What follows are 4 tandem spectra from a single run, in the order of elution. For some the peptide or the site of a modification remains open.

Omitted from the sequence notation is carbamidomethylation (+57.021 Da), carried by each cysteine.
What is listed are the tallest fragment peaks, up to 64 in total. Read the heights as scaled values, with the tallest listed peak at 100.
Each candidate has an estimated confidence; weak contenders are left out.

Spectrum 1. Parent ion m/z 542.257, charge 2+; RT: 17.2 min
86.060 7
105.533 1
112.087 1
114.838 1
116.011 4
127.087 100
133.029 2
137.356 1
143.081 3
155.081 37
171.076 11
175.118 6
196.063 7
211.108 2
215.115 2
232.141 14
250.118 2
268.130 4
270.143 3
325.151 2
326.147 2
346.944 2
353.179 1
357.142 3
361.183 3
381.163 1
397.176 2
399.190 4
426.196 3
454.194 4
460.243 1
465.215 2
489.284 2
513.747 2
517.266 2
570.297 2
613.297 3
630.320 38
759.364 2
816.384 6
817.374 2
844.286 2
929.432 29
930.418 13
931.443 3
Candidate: GPP(+15.99)GEP(+15.99)GVEGR, probability 0.75
Precursor neutral mass: 1082.499 Da
Fragment annotation: 112.087 imm R-NH3, 127.087 a2, 143.081 internal P(+15.99)G-CO, 155.081 b2, 171.076 internal P(+15.99)G, 175.118 y1, 211.108 internal PP(+15.99), 215.115 y2-NH3, 232.141 y2, 250.118 b3-H2O, 268.130 b3, 270.143 internal P(+15.99)GV, 325.151 b4, 357.142 internal GEP(+15.99)G, 361.183 y3, 399.190 internal EP(+15.99)GV, 426.196 a5, 454.194 b5, 465.215 y9 2+, 513.747 y10 2+, 613.297 y6-NH3, 630.320 y6, 759.364 y7, 816.384 y8, 929.432 y9

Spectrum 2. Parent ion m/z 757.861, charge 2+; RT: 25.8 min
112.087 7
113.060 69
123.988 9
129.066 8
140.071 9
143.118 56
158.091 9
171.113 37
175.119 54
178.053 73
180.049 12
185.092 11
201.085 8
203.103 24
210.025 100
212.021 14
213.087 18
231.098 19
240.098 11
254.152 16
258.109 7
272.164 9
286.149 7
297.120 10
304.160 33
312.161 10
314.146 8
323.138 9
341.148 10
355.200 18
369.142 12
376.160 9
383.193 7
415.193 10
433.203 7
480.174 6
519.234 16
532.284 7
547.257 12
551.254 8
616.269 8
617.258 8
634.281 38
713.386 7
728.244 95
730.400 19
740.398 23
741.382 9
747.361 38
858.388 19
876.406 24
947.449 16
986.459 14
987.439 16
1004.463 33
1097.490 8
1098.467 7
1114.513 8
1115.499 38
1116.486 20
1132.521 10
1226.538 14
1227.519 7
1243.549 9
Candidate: AVTE(-18.01)QGAELSNEER, probability 0.50 or AVT(-18.01)EQGAELSNEER, probability 0.30
Precursor neutral mass: 1513.707 Da
Fragment annotation for the leading candidate: 112.087 imm R-NH3, 129.066 internal GA, 143.118 a2, 158.091 y1-NH3, 171.113 b2, 175.119 y1, 185.092 internal TE(-18.01)-CO, 213.087 internal TE(-18.01), 240.098 internal E(-18.01)Q, 254.152 b3-H2O, 258.109 internal GAE, 272.164 b3, 286.149 y2-H2O, 297.120 internal E(-18.01)QG, 304.160 y2, 323.138 internal TE(-18.01)Q-H2O, 341.148 internal TE(-18.01)Q, 355.200 a4, 383.193 b4, 415.193 y3-H2O, 433.203 y3, 551.254 b6-NH3, 616.269 y5-H2O, 617.258 y5-NH3, 634.281 y5, 747.361 y6, 858.388 y7-H2O, 876.406 y7, 947.449 y8, 986.459 y9-H2O, 987.439 y9-NH3, 1004.463 y9, 1114.513 y10-H2O, 1115.499 y10-NH3, 1132.521 y10, 1226.538 y11-NH3, 1243.549 y11

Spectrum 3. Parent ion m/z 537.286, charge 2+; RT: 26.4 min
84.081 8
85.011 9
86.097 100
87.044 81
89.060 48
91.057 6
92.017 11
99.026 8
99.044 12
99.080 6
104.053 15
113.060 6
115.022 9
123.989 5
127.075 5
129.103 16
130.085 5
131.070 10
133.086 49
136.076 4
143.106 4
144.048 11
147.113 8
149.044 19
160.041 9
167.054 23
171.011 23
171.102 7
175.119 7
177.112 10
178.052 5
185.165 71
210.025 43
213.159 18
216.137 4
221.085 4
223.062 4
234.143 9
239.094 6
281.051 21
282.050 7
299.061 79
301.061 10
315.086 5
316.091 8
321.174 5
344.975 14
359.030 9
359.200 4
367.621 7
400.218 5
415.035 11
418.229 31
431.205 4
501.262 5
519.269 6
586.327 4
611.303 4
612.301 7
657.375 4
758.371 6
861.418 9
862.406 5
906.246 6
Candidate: IVMTQT(-18.01)PSSK, probability 0.65
Precursor neutral mass: 1072.557 Da
Fragment annotation: 84.081 imm K-NH3, 86.097 imm L/I, 104.053 imm M, 129.103 y1-H2O, 130.085 y1-NH3, 147.113 y1, 185.165 a2, 213.159 b2, 216.137 y2-H2O, 234.143 y2, 321.174 y3, 400.218 y4-H2O, 418.229 y4, 431.205 y8 2+, 501.262 y5, 611.303 y6-H2O, 612.301 y6-NH3, 861.418 y8

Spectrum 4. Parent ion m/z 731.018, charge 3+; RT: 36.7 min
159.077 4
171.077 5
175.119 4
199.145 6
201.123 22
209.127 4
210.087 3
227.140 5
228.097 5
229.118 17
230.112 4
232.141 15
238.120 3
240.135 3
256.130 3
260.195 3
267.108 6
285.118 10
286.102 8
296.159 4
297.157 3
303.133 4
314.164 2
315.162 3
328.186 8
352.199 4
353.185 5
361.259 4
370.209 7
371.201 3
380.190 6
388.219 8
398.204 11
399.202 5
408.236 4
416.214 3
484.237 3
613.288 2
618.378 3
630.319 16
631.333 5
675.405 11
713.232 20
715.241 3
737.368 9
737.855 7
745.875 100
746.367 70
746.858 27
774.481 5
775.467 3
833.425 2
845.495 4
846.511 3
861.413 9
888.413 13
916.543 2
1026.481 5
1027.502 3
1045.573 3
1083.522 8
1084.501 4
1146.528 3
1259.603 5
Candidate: GTSGLP(+15.99)GDPGPRGPP(+15.99)GEP(+15.99)GVEGR, probability 0.35
Precursor neutral mass: 2190.032 Da
Fragment annotation: 159.077 b2, 175.119 y1, 228.097 b3-H2O, 232.141 y2, 285.118 b4-H2O, 286.102 internal P(+15.99)GD, 303.133 b4, 380.190 y7 2+, 388.219 a5, 398.204 b5-H2O, 408.236 internal PGPR, 416.214 b5, 613.288 y6-NH3, 630.319 y6, 737.368 y15-NH3 2+, 745.875 y15 2+, 888.413 y18 2+, 1026.481 y10, 1083.522 y11

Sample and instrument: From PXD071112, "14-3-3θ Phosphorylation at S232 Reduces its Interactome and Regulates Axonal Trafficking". The analysed material came from Mus musculus. Sample conditions: material: cerebral cortex; genotype: Cre control; sex: female; time: 3 months of age; extract: anti-14-3-3θ immunoprecipitation. The peptides result from digestion with trypsin. The measurements used LTQ Orbitrap Velos as the mass spectrometer and HCD for fragmentation.